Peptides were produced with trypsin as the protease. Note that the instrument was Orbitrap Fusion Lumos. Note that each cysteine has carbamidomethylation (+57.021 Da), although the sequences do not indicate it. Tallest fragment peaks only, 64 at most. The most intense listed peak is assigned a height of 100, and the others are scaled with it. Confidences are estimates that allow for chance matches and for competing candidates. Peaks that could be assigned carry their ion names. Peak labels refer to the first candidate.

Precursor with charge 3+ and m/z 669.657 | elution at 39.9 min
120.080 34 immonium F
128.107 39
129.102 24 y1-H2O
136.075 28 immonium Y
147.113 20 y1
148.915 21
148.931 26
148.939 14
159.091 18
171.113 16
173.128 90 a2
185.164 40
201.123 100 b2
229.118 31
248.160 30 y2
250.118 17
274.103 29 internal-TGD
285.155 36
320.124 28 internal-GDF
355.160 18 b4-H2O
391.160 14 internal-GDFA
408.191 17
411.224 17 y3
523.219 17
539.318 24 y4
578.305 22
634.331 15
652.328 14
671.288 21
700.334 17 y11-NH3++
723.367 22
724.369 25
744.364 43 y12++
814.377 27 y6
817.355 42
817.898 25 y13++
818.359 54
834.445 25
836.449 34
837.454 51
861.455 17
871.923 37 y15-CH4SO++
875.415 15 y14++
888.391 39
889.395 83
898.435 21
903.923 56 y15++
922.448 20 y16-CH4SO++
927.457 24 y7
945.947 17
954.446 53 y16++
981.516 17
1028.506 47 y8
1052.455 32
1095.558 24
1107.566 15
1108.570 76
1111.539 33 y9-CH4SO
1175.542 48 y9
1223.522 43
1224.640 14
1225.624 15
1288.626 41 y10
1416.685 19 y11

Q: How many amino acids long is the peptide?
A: It contains 17 residues.

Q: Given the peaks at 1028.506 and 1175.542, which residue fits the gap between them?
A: The match is methionine (M) with oxidation: gap 147.036, residue mass 147.035.

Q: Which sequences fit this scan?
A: VTGDFAQLM[Oxidation]TLCDKYTK (secure)
Probably co-isolated: IGNYAFFDCTK (2+), giving 171.113 is b2, 285.155 is b3, 408.191 is y3, 523.219 is y4, 817.355 is y6, 888.391 is y7